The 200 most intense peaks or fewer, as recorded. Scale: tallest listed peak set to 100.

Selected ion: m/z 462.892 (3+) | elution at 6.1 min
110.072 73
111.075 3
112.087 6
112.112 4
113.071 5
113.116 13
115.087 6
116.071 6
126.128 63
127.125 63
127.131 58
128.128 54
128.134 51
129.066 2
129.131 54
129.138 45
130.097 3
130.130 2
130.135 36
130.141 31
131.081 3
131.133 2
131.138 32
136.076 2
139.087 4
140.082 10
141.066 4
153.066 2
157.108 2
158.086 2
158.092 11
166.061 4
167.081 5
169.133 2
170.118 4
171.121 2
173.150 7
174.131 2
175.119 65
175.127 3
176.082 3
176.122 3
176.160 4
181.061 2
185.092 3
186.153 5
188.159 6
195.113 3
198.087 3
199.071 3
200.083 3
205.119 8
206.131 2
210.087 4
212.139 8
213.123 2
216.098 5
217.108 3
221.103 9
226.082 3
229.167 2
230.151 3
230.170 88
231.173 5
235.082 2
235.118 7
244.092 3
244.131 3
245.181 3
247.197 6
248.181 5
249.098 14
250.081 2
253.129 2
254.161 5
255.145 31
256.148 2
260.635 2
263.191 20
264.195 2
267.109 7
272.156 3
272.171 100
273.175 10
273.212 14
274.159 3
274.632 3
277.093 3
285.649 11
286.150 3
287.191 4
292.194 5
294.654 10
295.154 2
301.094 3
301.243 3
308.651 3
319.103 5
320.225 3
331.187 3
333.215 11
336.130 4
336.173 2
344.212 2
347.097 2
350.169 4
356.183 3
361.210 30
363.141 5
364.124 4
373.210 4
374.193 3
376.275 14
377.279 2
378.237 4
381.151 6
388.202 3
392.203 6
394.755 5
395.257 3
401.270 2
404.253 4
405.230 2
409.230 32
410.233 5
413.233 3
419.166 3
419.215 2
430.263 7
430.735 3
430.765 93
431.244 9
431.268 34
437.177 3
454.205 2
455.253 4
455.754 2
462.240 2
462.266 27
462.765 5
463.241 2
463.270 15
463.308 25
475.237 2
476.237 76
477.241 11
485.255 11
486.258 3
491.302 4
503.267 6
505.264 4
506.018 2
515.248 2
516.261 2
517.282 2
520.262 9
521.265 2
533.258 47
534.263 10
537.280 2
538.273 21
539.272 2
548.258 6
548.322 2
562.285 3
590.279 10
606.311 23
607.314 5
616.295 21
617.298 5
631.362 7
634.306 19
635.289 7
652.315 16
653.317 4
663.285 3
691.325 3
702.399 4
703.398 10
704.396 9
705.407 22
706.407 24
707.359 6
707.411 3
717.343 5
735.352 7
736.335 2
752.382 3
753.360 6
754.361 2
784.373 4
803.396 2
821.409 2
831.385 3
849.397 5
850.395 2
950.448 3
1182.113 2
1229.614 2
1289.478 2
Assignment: [+229.1629]-MDGTTNEHPR
Reliability: 0.99
Modifications: a TMT 6/10/11-plex tag on the N-terminus
Elemental formula: C53[13C]4H92N17[15N]O20S
Intensity explained: 64%
Observed mass: 1385.654 Da
Ion assignments:
y1: 175.119
y2: 272.171
y3: 409.230
y3^2+: 205.119
y4: 538.273
y5: 652.315
y6: 753.360
b1: 361.210
b2: 476.237
b3: 533.258
b4: 634.306
b5: 735.352
b6: 849.397
y1-H2O: 157.108
y1-NH3: 158.092
y2-H2O: 254.161
y2-NH3: 255.145
y3-NH3: 392.203
y4-H2O: 520.262
y4-H2O^2+: 260.635
y5-NH3: 635.289
y6-NH3: 736.335
b3-H2O: 515.248
b4-H2O: 616.295
b5-H2O: 717.343
b6-H2O: 831.385
a1: 333.215
a3: 505.264
a4: 606.311
a5: 707.359
TN-H2O internal: 198.087
TN internal: 216.098
NE-H2O internal: 226.082
HP internal: 235.118
NE internal: 244.092
EH-H2O internal: 249.098
EH internal: 267.109
NEH-H2O internal: 363.141
NEH internal: 381.151
Imm-H: 110.072
Imm-R-NH3: 112.087
tag ion: 230.170
tag reporter: 126.128
tag reporter: 127.125
tag reporter: 127.131
tag reporter: 128.128
tag reporter: 128.134
tag reporter: 129.131
tag reporter: 129.138
tag reporter: 130.130
tag reporter: 130.135
tag reporter: 130.141
tag reporter: 131.133
tag reporter: 131.138
Imm-H iso1: 111.075
y1 iso1: 176.122
tag ion iso1: 231.173
y2-NH3 iso1: 256.148
y2 iso1: 273.175
y3 iso1: 410.233
b2 iso1: 477.241
y4-H2O iso1: 521.265
b3 iso1: 534.263
y4 iso1: 539.272
a4 iso1: 607.314
b4-H2O iso1: 617.298
y5 iso1: 653.317
y6 iso1: 754.361
b6 iso1: 850.395

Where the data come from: Material from Lathyrus oleraceus subsp. oleraceus was analysed. The sample: material: seed protein isolate. Cleaved with trypsin. Fragment spectra were generated by HCD and measured on Q Exactive.